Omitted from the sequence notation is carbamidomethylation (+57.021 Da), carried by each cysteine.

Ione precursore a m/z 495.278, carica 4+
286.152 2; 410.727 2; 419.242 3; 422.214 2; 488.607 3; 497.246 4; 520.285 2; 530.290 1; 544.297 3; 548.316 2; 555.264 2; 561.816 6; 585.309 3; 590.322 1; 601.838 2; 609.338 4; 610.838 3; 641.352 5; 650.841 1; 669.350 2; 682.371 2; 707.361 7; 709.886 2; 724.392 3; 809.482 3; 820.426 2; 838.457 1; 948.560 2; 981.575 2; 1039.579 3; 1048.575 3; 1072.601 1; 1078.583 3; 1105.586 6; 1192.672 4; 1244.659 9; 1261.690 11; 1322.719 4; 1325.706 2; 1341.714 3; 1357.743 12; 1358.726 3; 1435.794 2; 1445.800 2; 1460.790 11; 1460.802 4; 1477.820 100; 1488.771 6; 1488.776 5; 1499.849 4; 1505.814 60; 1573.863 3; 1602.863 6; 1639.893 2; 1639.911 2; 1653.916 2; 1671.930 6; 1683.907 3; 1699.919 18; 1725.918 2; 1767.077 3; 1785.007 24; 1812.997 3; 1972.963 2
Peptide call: REPNARLPNGRPFPPLF (secure)
Intensity explained: 69%; Bond coverage: 12 of 16; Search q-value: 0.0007; Observed mass: 1977.083 Da
Peak identities: 286.15 = b2 | 410.73 = b7-NH3++ | 419.24 = b7++ | 497.25 = b4 | 544.30 = b10-H2O++ | 669.35 = internal-PNGRPF | 707.36 = b6-NH3 | 724.39 = b6 | 838.46 = y15-NH3++ | 1048.58 = b9 | 1105.59 = b10 | 1244.66 = b11-NH3 | 1261.69 = b11 | 1341.71 = b12-NH3 | 1358.73 = b12 | 1477.82 = a13 | 1488.78 = b13-NH3 | 1505.81 = b13 | 1602.86 = b14 | 1671.93 = a15 | 1699.92 = b15 | 1785.01 = a16 | 1813.00 = b16

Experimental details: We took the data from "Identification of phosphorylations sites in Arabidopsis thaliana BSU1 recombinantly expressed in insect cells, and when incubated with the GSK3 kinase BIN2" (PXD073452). Sample: Arabidopsis thaliana. The proteins were cleaved with chymotrypsin.